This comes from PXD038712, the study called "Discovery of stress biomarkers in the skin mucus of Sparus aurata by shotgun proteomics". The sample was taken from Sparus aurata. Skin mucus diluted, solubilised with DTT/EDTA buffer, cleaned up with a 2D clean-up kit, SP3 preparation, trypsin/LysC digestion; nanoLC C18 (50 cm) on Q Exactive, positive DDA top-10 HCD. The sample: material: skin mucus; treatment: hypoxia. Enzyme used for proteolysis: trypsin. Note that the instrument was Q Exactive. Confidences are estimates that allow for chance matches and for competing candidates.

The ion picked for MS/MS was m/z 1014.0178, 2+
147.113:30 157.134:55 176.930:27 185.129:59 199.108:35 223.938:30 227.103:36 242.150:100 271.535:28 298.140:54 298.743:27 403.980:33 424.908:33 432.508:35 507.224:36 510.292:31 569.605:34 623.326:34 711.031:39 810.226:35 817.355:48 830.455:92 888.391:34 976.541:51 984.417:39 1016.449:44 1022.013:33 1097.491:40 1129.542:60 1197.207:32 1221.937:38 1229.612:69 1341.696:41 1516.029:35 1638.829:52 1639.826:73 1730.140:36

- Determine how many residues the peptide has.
  Peptide length = 18 residues.

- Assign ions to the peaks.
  {"147.11": "y1", "507.22": "y4", "817.36": "y6", "888.39": "y7", "1016.45": "y8", "1129.54": "y9", "1341.70": "y11", "1638.83": "y14", "185.13": "b2", "242.15": "b3", "157.13": "a2", "298.14": "internal PEA", "510.29": "internal PEALV", "1639.83": "y14 isotope"}

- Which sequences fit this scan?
  ALGFPEALVIQAYFAC(+57.02)EK
Certainty: very strong
Runners-up: n/a